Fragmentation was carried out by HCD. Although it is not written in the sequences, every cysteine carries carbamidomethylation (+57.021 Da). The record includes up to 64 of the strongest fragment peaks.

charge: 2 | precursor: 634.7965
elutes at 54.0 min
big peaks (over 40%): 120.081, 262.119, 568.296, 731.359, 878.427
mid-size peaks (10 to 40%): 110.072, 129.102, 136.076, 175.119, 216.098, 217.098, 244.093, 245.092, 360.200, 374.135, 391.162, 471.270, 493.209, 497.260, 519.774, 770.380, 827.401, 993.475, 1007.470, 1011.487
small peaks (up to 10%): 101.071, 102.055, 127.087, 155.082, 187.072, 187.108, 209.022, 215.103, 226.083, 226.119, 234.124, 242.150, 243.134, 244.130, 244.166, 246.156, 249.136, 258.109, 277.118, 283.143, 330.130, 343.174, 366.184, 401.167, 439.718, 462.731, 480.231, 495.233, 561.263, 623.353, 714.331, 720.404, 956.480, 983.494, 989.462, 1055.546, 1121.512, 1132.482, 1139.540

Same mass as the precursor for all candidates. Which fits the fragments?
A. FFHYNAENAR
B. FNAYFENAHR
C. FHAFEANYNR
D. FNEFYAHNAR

The peptide is FNEFYAHNAR (D). In terms of matched b and y ions, the counts are 5 for A, 6 for B, 3 for C and 14 for D.

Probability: 0.99
Annotation: 175.119 -> y1, 246.156 -> y2, 360.200 -> y3, 497.260 -> y4, 568.296 -> y5, 731.359 -> y6, 366.184 -> y6^2, 878.427 -> y7, 439.718 -> y7^2, 1007.470 -> y8, 1121.512 -> y9, 561.263 -> y9^2, 262.119 -> b2, 391.162 -> b3, 343.174 -> y3-NH3, 480.231 -> y4-NH3, 714.331 -> y6-NH3, 989.462 -> y8-H2O, 495.233 -> y8-H2O^2, 245.092 -> b2-NH3, 374.135 -> b3-NH3, 234.124 -> a2, 216.098 -> NE-CO internal, 226.083 -> NE-H2O internal, 244.093 -> NE internal, 277.118 -> EF internal, 102.055 -> E immonium, 110.072 -> H immonium, 120.081 -> F immonium, 136.076 -> Y immonium